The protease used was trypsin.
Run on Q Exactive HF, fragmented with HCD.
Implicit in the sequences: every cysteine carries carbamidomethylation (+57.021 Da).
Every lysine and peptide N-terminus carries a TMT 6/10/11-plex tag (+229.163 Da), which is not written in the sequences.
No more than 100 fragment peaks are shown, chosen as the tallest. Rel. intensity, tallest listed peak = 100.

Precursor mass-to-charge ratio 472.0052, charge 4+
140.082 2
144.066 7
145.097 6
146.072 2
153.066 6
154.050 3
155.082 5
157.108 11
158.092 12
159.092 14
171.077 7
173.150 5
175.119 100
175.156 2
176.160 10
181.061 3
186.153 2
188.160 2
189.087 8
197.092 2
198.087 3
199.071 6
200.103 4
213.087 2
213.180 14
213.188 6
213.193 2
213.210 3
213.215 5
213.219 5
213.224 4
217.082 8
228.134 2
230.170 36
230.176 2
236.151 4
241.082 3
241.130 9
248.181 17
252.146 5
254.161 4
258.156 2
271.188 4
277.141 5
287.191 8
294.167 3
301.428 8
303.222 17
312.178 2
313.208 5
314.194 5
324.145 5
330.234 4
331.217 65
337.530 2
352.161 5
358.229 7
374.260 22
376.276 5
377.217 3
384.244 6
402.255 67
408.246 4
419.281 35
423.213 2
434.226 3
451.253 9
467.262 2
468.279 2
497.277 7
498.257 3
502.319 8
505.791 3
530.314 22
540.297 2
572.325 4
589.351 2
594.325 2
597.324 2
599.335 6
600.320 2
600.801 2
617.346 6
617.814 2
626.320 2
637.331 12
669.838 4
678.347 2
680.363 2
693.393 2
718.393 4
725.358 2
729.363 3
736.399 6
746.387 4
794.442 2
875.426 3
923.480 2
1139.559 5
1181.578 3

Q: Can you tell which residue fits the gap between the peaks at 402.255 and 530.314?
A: Difference 128.059, in line with glutamine (Q) (residue mass 128.059).

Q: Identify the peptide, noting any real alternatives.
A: TAQSEETRVWHRR (0.98)

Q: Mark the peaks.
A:
157.108	y(1)-H2O
158.092	y(1)-NH3
159.092	W immonium
175.119	y(1)
189.087	int SE-CO
199.071	int SE-H2O
200.103	int AQ
217.082	int SE
230.170	cleaved tag
258.156	int TR
294.167	int HR
303.222	a(1)
313.208	y(2)-H2O
314.194	y(2)-NH3
324.145	int WH
331.217	b(1)
337.530	y(7) 3+
374.260	a(2)
377.217	y(5) 2+
384.244	b(2)-H2O
402.255	b(2)
423.213	int VWH
451.253	y(3)-NH3
468.279	y(3)
497.277	y(7)-NH3 2+
502.319	a(3)
505.791	y(7) 2+
530.314	b(3)
589.351	a(4)
599.335	b(4)-H2O
600.320	b(4)-NH3
617.346	b(4)
626.320	y(9)-NH3 2+
637.331	y(4)-NH3
669.838	y(10)-NH3 2+
678.347	y(10) 2+
718.393	a(5)
729.363	b(5)-NH3
736.399	y(5)-NH3
746.387	b(5)
875.426	b(6)